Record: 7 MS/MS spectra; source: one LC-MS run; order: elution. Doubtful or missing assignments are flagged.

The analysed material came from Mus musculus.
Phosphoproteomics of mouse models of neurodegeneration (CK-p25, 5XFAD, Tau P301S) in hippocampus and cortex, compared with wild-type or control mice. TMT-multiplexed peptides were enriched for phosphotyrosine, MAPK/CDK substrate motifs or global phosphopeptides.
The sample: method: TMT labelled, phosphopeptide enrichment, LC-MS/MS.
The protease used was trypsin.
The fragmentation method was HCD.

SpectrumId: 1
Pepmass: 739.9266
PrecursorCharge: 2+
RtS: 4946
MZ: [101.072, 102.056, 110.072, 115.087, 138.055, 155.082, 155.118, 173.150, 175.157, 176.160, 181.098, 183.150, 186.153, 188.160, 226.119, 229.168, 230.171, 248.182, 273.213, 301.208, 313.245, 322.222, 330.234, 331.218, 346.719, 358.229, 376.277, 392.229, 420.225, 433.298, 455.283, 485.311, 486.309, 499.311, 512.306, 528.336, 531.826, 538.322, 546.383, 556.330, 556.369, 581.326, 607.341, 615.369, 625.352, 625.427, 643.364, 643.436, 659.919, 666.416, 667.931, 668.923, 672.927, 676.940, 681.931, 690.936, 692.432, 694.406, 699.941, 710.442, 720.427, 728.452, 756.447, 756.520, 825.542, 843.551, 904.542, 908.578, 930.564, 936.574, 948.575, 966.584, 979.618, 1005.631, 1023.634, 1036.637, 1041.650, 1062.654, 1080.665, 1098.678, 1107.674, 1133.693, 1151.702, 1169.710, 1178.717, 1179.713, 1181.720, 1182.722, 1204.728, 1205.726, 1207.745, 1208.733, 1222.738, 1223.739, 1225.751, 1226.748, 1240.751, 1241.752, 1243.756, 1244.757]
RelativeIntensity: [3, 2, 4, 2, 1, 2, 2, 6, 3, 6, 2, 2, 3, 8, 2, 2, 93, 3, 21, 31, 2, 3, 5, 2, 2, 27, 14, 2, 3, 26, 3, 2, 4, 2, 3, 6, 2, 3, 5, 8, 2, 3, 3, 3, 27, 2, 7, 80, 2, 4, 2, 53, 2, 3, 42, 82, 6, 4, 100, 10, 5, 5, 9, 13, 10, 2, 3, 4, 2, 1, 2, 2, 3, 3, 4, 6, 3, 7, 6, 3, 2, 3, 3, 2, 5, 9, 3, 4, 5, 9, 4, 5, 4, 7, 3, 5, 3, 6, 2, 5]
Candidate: (tmt)-AGPTS(ph)LPLGK(tmt)
Match confidence: fairly confident
Alternative assignments: (tmt)-AGPT(ph)SLPLGK(tmt) (doubtful)
Peak assignments for the first candidate: cleaved tag 230.171, a1 273.213, b1 301.208, a2 330.234, b2 358.229, y1 376.277, y2 433.298, b3 455.283, a4 528.336, b4-H2O 538.322, y3 546.383, b4 556.330, b5-H3PO4 625.352, y4-H2O 625.427, y4 643.436, prec-H3PO4(2+) 690.936, y5 756.520, y6-H3PO4 825.542, b8-H3PO4 948.575, y8-H3PO4 1023.634, y9-H3PO4 1080.665

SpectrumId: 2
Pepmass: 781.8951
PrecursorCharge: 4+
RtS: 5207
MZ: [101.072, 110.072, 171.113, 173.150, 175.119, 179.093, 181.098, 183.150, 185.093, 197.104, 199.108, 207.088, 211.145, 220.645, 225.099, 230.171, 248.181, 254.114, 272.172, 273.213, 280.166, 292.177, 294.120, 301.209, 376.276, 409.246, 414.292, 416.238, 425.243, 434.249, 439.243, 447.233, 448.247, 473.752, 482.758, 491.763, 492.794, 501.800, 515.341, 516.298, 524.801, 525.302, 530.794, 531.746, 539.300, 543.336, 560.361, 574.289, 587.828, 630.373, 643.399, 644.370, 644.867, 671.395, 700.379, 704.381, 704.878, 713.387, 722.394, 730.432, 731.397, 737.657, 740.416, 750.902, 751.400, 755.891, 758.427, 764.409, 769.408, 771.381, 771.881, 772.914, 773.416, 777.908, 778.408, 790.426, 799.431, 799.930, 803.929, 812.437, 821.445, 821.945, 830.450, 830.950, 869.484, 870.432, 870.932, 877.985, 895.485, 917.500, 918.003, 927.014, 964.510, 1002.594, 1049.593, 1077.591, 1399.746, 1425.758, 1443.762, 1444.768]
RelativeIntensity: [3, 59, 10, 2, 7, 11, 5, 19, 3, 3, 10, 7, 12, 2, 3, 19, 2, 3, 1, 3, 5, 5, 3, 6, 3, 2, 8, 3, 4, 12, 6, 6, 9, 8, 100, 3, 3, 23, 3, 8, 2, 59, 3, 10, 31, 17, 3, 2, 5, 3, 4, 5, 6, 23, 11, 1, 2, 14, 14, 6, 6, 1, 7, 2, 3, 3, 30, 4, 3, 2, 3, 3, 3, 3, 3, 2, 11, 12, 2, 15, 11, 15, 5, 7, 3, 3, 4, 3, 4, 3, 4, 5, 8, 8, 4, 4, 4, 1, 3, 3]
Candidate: (tmt)-ALEQSHS(ph)LPLPTPSSTS(ph)PTK(tmt)GNTR
Match confidence: tentative
Alternative assignments: (tmt)-ALEQSHS(ph)LPLPTPSS(ph)TSPTK(tmt)GNTR (doubtful); (tmt)-ALEQSHS(ph)LPLPTPS(ph)STSPTK(tmt)GNTR (doubtful); (tmt)-ALEQSHS(ph)LPLPTPSST(ph)SPTK(tmt)GNTR (doubtful)
Peak assignments for the first candidate: immonium Q 101.072, immonium H 110.072, int PT-CO 171.113, y1 175.119, int PT-H2O 181.098, int LP-CO 183.150, int PS 185.093, int SH-CO 197.104, int PT 199.108, int SH-H2O 207.088, int LP 211.145, int SH 225.099, cleaved tag 230.171, a1 273.213, b1 301.209, int PLPT 409.246, b2 414.292, b6-H2O(2+) 439.243, y4 447.233, b6(2+) 448.247, b7-H3PO4(2+) 482.758, y7-H2O(2+) 492.794, y7(2+) 501.800, a3 515.341, b7(2+) 531.746, b8-H3PO4(2+) 539.300, b3 543.336, b9-H3PO4(2+) 587.828, a4 643.399, b10-H3PO4(2+) 644.370, b10-H3PO4(2+) 13C 644.867, b4 671.395, y12-H3PO4(2+) 722.394, a5 730.432, b5-H2O 740.416, b5 758.427, y12(2+) 771.381, y12(2+) 13C 771.881, y13-H3PO4(2+) 772.914, y13-H3PO4(2+) 13C 773.416, y14-H3PO4(2+) 821.445, y14-H3PO4(2+) 13C 821.945, y14(2+) 870.432, y14(2+) 13C 870.932, y15-H3PO4(2+) 877.985, b6 895.485, b7-H3PO4 964.510, y7 1002.594, b8-H3PO4 1077.591

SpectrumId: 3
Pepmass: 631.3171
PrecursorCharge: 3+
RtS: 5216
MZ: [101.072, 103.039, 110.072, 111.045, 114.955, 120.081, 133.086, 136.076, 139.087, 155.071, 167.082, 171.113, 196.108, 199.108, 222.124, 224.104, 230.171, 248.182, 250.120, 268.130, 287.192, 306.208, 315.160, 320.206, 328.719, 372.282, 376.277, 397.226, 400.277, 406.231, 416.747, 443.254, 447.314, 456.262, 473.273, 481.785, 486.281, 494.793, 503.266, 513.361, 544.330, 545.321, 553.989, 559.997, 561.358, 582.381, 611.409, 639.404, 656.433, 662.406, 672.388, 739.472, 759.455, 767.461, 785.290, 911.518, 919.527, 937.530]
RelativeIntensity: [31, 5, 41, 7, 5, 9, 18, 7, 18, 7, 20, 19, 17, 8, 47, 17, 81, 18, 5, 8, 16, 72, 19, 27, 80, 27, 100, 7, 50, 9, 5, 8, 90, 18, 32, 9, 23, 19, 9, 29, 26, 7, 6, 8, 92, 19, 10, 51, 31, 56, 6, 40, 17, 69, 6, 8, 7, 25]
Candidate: (tmt)-GLLS(ph)GQTS(ph)PTNAK(tmt)
Match confidence: fairly confident
Alternative assignments: (tmt)-GLLS(ph)GQT(ph)SPTNAK(tmt) (doubtful)
Peak assignments for the first candidate: immonium Q 101.072, int PT-CO 171.113, int PT 199.108, cleaved tag 230.171, b1 287.192, a2 372.282, y1 376.277, b2 400.277, y2 447.314, b3 513.361, y3-NH3 544.330, y3 561.358, b4-H3PO4 582.381, b5-H3PO4 639.404, y4 662.406, y5 759.455, b6-H3PO4 767.461

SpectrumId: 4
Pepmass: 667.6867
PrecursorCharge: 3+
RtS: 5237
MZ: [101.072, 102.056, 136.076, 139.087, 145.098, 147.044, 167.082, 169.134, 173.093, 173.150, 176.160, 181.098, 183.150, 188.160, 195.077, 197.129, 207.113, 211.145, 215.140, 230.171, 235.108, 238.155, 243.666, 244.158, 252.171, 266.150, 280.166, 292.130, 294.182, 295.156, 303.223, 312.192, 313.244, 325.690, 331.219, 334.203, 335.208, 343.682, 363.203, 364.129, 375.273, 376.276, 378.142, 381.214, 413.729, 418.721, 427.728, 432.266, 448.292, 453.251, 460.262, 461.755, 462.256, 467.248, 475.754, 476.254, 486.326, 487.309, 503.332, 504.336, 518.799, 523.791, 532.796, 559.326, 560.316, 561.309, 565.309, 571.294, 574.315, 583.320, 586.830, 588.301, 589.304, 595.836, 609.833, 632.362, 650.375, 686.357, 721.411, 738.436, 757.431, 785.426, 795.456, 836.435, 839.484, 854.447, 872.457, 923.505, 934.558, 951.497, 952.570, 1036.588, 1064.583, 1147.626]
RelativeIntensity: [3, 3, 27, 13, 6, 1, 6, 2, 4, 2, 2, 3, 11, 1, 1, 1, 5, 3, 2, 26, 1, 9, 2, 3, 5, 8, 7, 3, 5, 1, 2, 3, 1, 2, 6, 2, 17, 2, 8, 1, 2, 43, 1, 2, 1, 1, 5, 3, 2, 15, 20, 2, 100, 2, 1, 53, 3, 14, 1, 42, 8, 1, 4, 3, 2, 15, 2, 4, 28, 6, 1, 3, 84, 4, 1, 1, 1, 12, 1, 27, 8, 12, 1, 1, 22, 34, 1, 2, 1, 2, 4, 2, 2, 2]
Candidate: (tmt)-TEEPVS(ph)PLTAYQK(tmt)
Match confidence: confident
Alternative assignments: n/a
Peak assignments: immonium Q 101.072, immonium E 102.056, immonium Y 136.076, int TA-CO 145.098, int PV-CO 169.134, int TA 173.093, int PL-CO 183.150, int PV 197.129, int AY-CO 207.113, int PL 211.145, int LT 215.140, cleaved tag 230.171, int AY 235.108, y2-NH3(2+) 244.158, int YQ 292.130, int PLT-H2O 294.182, a1 303.223, int PLT 312.192, y3-NH3(2+) 325.690, b1 331.219, y3(2+) 334.203, int PVS(ph) 364.129, y1 376.276, int S(ph)PL 378.142, a2 432.266, b2 460.262, y2-H2O 486.326, y2-NH3 487.309, y2 504.336, a3 561.309, b3-H2O 571.294, b3 589.304, y3-NH3 650.375, b4 686.357, y4-NH3 721.411, y4 738.436, a5 757.431, b5 785.426, y5 839.484, b6-H3PO4 854.447, y6-H2O 934.558, b7-H3PO4 951.497, y6 952.570, b8-H3PO4 1064.583

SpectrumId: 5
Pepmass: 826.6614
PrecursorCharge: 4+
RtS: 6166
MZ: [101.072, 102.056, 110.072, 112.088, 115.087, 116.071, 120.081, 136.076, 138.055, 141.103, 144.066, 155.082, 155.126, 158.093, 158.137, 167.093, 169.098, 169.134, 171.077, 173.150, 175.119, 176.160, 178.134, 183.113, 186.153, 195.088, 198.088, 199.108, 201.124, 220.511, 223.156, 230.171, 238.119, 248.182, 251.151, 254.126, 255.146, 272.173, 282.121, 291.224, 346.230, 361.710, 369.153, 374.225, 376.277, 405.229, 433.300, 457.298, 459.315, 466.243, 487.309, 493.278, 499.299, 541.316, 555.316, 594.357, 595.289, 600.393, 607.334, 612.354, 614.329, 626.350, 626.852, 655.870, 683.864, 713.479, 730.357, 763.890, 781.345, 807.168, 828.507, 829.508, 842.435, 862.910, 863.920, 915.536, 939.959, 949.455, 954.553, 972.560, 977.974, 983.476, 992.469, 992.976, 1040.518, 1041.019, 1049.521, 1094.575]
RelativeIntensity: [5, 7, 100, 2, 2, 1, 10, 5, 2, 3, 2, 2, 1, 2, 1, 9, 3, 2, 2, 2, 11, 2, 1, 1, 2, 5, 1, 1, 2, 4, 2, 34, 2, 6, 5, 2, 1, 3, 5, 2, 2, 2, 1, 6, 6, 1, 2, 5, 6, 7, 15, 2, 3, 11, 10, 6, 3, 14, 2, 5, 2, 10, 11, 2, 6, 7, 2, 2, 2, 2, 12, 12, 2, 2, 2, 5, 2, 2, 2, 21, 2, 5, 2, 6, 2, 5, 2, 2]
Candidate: (tmt)-GSIILDSGHLSTASS(ph)SDDLK(tmt)GEEGSFR
Match confidence: doubtful
Alternative assignments: (tmt)-GSIILDSGHLSTASSS(ph)DDLK(tmt)GEEGSFR (doubtful); (tmt)-GSIILDSGHLSTAS(ph)SSDDLK(tmt)GEEGSFR (doubtful); (tmt)-GSIILDSGHLS(ph)TASSSDDLK(tmt)GEEGSFR (doubtful)
Peak assignments for the first candidate: immonium E 102.056, immonium H 110.072, immonium R-NH3 112.088, immonium F 120.081, y1-NH3 158.093, int GH-CO 167.093, y1 175.119, int SI-H2O 183.113, int GH 195.088, int SI 201.124, int HL-CO 223.156, cleaved tag 230.171, int HL 251.151, int SGH 282.121, a2 346.230, b2 374.225, a3 459.315, y4 466.243, b3 487.309, b9(2+) 555.316, y5 595.289, b4 600.393, y9(2+) 626.350, y9(2+) 13C 626.852, y10(2+) 683.864, b5 713.479, y7 781.345, b6 828.507, b6 13C 829.508, b7 915.536, b8-H2O 954.553, b8 972.560

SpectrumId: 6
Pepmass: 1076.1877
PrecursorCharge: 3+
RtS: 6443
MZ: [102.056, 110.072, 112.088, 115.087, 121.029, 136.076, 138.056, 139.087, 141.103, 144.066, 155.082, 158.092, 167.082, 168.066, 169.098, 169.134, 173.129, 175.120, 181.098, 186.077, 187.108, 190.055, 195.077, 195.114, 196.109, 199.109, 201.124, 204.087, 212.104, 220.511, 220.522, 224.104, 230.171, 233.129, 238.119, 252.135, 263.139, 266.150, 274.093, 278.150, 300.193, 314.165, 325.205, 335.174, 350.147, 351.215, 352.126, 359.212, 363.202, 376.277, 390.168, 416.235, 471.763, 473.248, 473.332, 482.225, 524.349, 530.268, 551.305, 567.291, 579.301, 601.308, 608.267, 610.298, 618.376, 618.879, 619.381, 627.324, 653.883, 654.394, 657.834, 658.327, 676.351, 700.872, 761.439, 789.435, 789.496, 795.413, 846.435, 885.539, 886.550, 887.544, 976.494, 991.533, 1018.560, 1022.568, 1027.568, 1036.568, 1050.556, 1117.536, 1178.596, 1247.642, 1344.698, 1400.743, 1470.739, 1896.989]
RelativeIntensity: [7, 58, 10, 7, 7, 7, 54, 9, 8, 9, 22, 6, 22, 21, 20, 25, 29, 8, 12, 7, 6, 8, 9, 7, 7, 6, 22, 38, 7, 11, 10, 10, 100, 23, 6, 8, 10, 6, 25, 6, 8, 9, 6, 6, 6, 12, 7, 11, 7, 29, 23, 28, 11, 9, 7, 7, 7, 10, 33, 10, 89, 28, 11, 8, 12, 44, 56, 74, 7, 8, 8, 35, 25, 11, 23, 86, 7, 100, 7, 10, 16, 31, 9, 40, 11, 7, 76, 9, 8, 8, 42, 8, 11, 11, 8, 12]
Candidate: (tmt)-EGYPLPYEPPATDGSPGPT(ph)PVPAPGPGSGR
Match confidence: tentative
Alternative assignments: (tmt)-EGYPLPYEPPATDGS(ph)PGPTPVPAPGPGSGR (doubtful); (tmt)-EGYPLPYEPPAT(ph)DGSPGPTPVPAPGPGSGR (doubtful); (tmt)-EGYPLPY(ph)EPPATDGSPGPTPVPAPGPGSGR (doubtful)
Peak assignments for the first candidate: immonium E 102.056, immonium R-NH3 112.088, immonium Y 136.076, y1-NH3 158.092, y1 175.120, int GPG 212.104, cleaved tag 230.171, int PGP 252.135, int PPA 266.150, y7(2+) 314.165, b1 359.212, int PYE 390.168, b2 416.235, y5 473.248, int PPATD 482.225, y6 530.268, a3 551.305, b3 579.301, y7-NH3 610.298, y7 627.324, b4 676.351, a5 761.439, b5 789.435, y9 795.413, y11 991.533, b8 1178.596

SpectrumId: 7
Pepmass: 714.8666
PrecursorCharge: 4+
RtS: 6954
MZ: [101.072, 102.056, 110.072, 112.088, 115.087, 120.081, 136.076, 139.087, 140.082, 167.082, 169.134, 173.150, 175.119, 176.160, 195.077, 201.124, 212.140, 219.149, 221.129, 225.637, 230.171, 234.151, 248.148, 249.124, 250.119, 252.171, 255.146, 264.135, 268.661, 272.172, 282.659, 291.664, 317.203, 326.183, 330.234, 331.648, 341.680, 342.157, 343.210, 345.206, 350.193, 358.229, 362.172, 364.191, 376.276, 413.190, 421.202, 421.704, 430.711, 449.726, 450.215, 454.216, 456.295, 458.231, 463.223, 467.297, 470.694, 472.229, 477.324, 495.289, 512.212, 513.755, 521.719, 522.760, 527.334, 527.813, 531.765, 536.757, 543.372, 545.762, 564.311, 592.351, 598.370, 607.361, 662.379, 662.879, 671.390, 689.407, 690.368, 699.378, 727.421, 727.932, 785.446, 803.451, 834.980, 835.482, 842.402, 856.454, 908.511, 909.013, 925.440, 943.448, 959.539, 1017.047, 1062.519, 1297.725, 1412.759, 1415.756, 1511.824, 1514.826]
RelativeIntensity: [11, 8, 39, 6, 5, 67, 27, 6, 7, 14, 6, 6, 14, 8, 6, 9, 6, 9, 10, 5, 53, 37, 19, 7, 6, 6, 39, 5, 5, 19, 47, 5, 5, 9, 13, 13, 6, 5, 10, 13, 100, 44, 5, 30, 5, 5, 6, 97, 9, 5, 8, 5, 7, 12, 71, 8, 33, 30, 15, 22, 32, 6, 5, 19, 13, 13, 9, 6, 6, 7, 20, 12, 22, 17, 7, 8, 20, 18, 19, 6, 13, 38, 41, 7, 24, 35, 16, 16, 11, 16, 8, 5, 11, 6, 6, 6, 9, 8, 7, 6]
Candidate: (tmt)-QHS(ph)YDTFVDLQK(tmt)EEAALAPR
Match confidence: confident
Alternative assignments: n/a
Peak assignments: immonium Q 101.072, immonium E 102.056, immonium H 110.072, immonium R-NH3 112.088, immonium F 120.081, immonium Y 136.076, y1 175.119, int TF-CO 221.129, cleaved tag 230.171, b2(2+) 248.148, int TF 249.124, y2-NH3 255.146, y2 272.172, b3-H3PO4(2+) 282.659, y3-NH3 326.183, a1 330.234, b3(2+) 331.648, y3 343.210, b1 358.229, int FVD 362.172, b4-H3PO4(2+) 364.191, b5-H3PO4(2+) 421.704, y4 456.295, int DTFV 463.223, a2 467.297, b5(2+) 470.694, b6-H3PO4(2+) 472.229, b2 495.289, b6-H2O(2+) 512.212, y5 527.334, b7-H3PO4(2+) 545.762, b3-H3PO4 564.311, y6 598.370, y9(2+) 607.361, y10-H2O(2+) 662.379, y10-NH3(2+) 662.879, y10(2+) 671.390, prec-H3PO4(4+) 690.368, y11(2+) 727.932, y12(2+) 785.446, y13(2+) 834.980, y13(2+) 13C 835.482, b5-H3PO4 842.402, y8 856.454, y14(2+) 908.511, y14(2+) 13C 909.013, b6-H3PO4 943.448